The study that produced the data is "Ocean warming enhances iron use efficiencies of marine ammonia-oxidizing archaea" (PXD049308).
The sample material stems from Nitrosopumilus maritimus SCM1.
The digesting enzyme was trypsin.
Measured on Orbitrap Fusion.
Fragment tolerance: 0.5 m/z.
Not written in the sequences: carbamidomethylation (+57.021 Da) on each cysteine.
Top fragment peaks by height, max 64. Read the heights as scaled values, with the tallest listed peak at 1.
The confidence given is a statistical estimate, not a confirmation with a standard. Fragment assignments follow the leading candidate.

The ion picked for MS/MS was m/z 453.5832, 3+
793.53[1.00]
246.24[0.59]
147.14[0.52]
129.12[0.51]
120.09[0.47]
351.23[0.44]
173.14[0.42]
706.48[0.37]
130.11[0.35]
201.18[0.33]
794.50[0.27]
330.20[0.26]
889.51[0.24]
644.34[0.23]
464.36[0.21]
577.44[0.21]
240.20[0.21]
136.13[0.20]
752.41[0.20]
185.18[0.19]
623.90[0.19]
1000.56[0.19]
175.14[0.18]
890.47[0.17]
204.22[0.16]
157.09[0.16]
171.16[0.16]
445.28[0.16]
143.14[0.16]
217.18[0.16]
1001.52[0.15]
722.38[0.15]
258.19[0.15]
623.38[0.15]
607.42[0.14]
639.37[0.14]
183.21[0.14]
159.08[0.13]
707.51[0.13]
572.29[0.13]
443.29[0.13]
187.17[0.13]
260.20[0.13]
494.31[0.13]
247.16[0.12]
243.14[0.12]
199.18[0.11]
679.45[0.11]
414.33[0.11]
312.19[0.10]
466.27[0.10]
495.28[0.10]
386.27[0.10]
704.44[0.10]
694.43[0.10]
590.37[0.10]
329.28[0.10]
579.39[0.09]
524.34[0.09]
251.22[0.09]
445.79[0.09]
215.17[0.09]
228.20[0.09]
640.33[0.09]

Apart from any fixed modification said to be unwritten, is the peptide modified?
No modifications to list.

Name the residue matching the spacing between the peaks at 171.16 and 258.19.
The observed gap, 87.03, agrees with the residue mass of serine (S), 87.03.

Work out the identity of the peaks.
y1 +K = 147.14 | y2 +V = 246.24 | y4 +YD = 524.34 | y5 +D = 639.37 | y6 +I = 752.41 | y7 +H = 889.51 | y7(2+) = 445.28 | y11(2+) = 623.38 | b2 +IG = 171.16 | b3 +S = 258.19 | b6 +LVH = 607.42 | y1-H2O = 129.12 | y2-H2O = 228.20 | b3-H2O = 240.20 | a2 = 143.14 | Y immonium = 136.13 | y7 13C = 890.47

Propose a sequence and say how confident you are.
IGSLVHIDYDVK (confident)

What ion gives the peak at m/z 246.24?
The signal at m/z 246.24 corresponds to y2, namely the last 2 residues (VK), charge 1+.